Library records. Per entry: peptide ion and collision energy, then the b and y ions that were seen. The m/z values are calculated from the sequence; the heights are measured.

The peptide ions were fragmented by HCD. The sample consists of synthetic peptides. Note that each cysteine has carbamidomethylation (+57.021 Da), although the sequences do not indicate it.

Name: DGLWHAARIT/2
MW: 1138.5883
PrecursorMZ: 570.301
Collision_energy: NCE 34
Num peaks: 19
120.066 37 y1
173.056 6 b2
233.150 7 y2
286.140 21 b3
334.696 82 y6++
389.251 7 y3
427.735 43 y7++
454.230 34 b8++
460.288 30 y4
472.219 11 b4
484.277 8 y8++
510.772 7 b9++
512.788 25 y9++
531.325 93 y5
609.278 13 b5
668.384 100 y6
680.315 5 b6
751.352 1 b7
854.463 27 y7

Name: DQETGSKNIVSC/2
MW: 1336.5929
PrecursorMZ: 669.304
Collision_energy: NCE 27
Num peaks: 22
179.048 42 y1
244.093 24 b2
266.081 100 y2
365.149 9 y3
373.135 10 b3
430.691 2 b8++
474.183 4 b4
478.233 1 y4
487.233 4 b9++
536.767 1 b10++
580.283 2 b11++
618.237 2 b6
720.371 2 y6
746.332 2 b7
807.403 2 y7
860.374 6 b8
864.424 9 y8
965.472 12 y9
973.458 16 b9
1072.527 27 b10
1094.515 9 y10
1159.559 6 b11

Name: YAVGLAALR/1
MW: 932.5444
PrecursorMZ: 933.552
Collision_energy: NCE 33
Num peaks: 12
175.119 100 y1
235.108 14 b2
288.203 9 y2
334.176 9 b3
359.240 10 y3
391.198 27 b4
430.277 10 y4
504.282 19 b5
575.319 35 b6
600.383 11 y6
646.356 35 b7
759.440 13 b8

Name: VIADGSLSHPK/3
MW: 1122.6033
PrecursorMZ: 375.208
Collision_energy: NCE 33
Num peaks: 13
147.113 22 y1
213.160 20 b2
244.166 100 y2
291.174 3 y5++
334.690 6 y6++
381.224 23 y3
420.714 5 y8++
468.257 49 y4
581.341 35 y5
668.373 16 y6
725.394 47 y7
840.421 34 y8
911.458 15 y9

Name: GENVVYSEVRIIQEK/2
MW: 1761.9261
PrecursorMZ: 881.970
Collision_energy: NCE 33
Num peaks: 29
147.113 7 y1
187.071 19 b2
276.155 10 y2
301.114 76 b3
400.183 58 b4
404.214 7 y3
499.251 13 b5
517.298 7 y4
551.317 2 y9++
623.825 1 b11++
630.382 3 y5
632.848 13 y10++
662.314 2 b6
682.383 13 y11++
731.917 6 y12++
786.483 12 y6
788.938 10 y13++
885.552 21 y7
1014.594 12 y8
1101.626 52 y9
1133.559 5 b10
1246.643 10 b11
1264.690 100 y10
1359.727 11 b12
1363.758 61 y11
1462.826 2 y12
1487.785 5 b13
1576.869 2 y13
1616.828 1 b14

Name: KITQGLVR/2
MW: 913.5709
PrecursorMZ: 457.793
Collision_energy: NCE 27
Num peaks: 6
175.119 9 y1
242.186 9 b2
444.293 16 y4
572.352 12 y5
673.399 100 y6
786.483 38 y7

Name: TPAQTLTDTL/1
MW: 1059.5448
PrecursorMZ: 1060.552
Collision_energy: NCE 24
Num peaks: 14
199.108 2 b2
270.145 1 b3
398.203 32 b4
449.224 2 y4
499.251 35 b5
562.308 3 y5
612.335 71 b6
663.356 12 y6
713.383 44 b7
791.415 15 y7
828.410 100 b8
862.452 10 y8
929.457 70 b9
959.504 7 y9

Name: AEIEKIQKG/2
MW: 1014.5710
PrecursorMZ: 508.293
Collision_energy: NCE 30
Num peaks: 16
201.087 100 b2
204.134 39 y2
314.171 17 b3
332.193 13 y3
408.253 81 y7++
443.214 11 b4
445.277 14 y4
470.777 6 b8++
472.774 27 y8++
571.309 6 b5
573.372 39 y5
684.393 24 b6
702.414 69 y6
812.451 16 b7
815.499 81 y7
944.541 3 y8

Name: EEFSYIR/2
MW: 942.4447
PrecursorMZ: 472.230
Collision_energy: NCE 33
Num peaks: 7
175.119 23 y1
259.092 12 b2
288.203 27 y2
451.266 44 y3
538.298 100 y4
685.367 76 y5
814.409 7 y6